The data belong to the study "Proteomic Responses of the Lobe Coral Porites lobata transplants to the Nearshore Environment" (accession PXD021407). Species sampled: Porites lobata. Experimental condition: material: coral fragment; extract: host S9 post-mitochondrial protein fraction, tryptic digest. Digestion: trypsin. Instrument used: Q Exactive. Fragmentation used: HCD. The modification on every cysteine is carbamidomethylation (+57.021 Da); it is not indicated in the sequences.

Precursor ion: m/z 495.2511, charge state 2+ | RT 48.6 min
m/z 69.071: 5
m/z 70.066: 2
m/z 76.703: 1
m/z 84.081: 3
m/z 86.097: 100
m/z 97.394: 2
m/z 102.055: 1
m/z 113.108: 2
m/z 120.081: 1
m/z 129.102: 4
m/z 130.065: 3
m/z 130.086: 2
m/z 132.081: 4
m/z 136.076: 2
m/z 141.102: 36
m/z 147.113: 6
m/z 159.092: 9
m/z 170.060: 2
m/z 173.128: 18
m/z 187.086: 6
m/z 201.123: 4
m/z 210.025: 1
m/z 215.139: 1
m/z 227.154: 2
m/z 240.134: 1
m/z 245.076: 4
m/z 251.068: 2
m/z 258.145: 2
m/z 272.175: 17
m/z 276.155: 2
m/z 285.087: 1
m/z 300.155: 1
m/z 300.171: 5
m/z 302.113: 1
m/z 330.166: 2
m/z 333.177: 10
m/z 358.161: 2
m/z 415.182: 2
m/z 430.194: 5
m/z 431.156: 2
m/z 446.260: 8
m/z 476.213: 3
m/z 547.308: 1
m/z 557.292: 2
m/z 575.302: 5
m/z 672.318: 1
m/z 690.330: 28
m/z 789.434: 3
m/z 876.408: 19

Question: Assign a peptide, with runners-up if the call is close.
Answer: IWDELGEK
Chance of being right: 99%

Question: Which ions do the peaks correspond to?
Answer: 147.113 is y1 +K; 276.155 is y2 +E; 333.177 is y3 +G; 446.260 is y4 +L; 575.302 is y5 +E; 690.330 is y6 +D; 876.408 is y7 +W; 300.171 is b2 +IW; 129.102 is y1-H2O; 130.086 is y1-NH3; 258.145 is y2-H2O; 557.292 is y5-H2O; 672.318 is y6-H2O; 430.194 is y7-NH3 2+; 272.175 is a2; 245.076 is DE internal; 300.155 is ELG internal; 302.113 is WD internal; 358.161 is DEL internal; 415.182 is DELG internal; 431.156 is WDE internal; 84.081 is immonium K-NH3; 86.097 is immonium L/I; 102.055 is immonium E; 159.092 is immonium W

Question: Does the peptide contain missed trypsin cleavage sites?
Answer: Missed cleavages: none.

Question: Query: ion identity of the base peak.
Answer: m/z 86.097, ion immonium L/I, the immonium ion of leucine or isoleucine.

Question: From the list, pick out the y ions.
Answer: y1, y2, y3, y4, y5, y6 and y7.